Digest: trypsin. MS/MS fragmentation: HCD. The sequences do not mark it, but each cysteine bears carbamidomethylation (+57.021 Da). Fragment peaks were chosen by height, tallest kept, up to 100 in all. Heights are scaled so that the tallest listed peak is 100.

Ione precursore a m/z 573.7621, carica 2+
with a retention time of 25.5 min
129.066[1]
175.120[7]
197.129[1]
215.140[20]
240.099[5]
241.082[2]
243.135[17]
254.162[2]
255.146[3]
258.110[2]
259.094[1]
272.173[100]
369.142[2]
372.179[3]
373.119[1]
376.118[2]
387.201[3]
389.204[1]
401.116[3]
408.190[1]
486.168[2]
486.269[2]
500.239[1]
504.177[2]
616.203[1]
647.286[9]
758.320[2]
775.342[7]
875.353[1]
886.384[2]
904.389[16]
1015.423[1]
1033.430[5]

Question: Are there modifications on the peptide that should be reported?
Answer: Yes, record deamidation on Q4.

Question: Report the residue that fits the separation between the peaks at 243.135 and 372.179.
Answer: Peak-to-peak difference 129.044; matches glutamate (E), residue mass 129.043.

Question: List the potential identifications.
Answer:
1) LEEQ(deam)CVDPR [0.99]

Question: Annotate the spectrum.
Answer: y2 = 272.173; a2 = 215.140; b2 = 243.135; y7 = 904.389; y1 = 175.120; y6 = 775.342; y8 = 1033.430; y3 = 387.201; b3 = 372.179; y2-NH3 = 255.146; y4 = 486.269; y7-H2O = 886.384; y6-NH3 = 758.320; int. EE-H2O = 241.082; int. Q(deam)CVD = 504.177; y2-H2O = 254.162; int. EE = 259.094; b7 = 875.353; y8-H2O = 1015.423

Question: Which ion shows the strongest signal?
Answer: That's y2 at m/z 272.173, in other words the last 2 residues (PR), charge 1+.

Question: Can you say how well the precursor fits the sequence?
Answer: Error in ppm: +6.4 (calculated m/z 573.7584).